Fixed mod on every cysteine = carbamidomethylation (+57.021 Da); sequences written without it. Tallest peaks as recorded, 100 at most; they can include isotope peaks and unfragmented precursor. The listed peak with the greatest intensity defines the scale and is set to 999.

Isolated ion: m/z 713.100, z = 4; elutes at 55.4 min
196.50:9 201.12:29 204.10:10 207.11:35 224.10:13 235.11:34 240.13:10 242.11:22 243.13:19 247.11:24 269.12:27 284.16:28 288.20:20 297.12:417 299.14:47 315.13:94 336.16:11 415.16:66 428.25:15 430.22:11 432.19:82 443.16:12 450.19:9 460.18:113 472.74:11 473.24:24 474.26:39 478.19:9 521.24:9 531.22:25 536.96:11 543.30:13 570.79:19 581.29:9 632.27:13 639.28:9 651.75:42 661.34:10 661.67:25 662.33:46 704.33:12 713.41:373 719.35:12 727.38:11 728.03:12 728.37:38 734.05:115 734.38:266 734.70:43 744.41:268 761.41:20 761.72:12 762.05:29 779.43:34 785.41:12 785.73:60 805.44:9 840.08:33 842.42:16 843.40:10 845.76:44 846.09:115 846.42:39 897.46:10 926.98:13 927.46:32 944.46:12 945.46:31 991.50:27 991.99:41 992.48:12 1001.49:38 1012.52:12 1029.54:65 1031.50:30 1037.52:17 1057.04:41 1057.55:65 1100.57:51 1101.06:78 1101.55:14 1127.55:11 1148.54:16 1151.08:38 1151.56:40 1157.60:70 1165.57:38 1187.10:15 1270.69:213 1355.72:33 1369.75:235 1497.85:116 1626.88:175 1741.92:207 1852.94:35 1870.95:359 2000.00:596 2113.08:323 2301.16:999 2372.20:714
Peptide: EGQYATSLEEDEKVLQGIDGGRPTTR (90%)
Modified residues: none | Molecular formula: C119H193N35O46 | Calculated mass: 2848.3839 Da | Matched intensity: 77% | Cleavages seen: 17 of 25 | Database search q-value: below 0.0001 | Taxon: Sordaria macrospora | Neutral mass: 2848.371 Da | Order not fixed by the main ion series: E1-Q3, G17-I18, G20-R22, P23-R26
Explained peaks:
| m/z | ion |
|---|---|
| 2301.16 | y21 |
| 2372.20 | y22 |
| 2000.00 | y18 |
| 297.12 | b3-H2O |
| 1870.95 | y17 |
| 2113.08 | y19 |
| 744.41 | y7 |
| 734.38 | y20(3+) 13C |
| 1369.75 | y13 |
| 1270.69 | y12 |
| 1741.92 | y16 |
| 1626.88 | y15 |
| 1497.85 | y14 |
| 846.09 | y23(3+) 13C |
| 734.05 | y20(3+) |
| 460.18 | b4-H2O |
| 315.13 | b3 |
| 1157.60 | y11 |
| 1029.54 | y10 |
| 1100.57 | y20(2+) |
| 845.76 | y23(3+) |
| 991.99 | y18-NH3(2+) |
| 1057.04 | y19(2+) |
| 474.26 | y4 |
| 1151.08 | y21(2+) |
| 1852.94 | y17-H2O |
| 207.11 | int(YA-CO) |
| 235.11 | int(YA) |
| 927.46 | y17-NH3(2+) |
| 201.12 | int(SL) |
| 991.50 | y18-H2O(2+) |
| 531.22 | b5-H2O |
| 570.79 | y11-NH3(2+) |
| 243.13 | int(LE) |
| 842.42 | y8-NH3 |
| 926.98 | y17-H2O(2+) |
| 632.27 | b6-H2O |
| 1012.52 | y10-NH3 |
| 727.38 | y7-NH3 |
| 336.16 | int(YAT) |
| 430.22 | y8(2+) |
| 450.19 | a4 |
| 478.19 | b4 |
| 805.44 | y15-NH3(2+) |

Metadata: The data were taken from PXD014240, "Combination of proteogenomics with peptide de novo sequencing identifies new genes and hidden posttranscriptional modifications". Biological source: Sordaria macrospora. Sample details: strain: R19027 (wild type); genotype: wild type; genome: PRJNA391581; material: mycelium; time: 7 days; medium: BMM liquid medium; method: trypsin digestion, pH 8. For digestion, trypsin was used.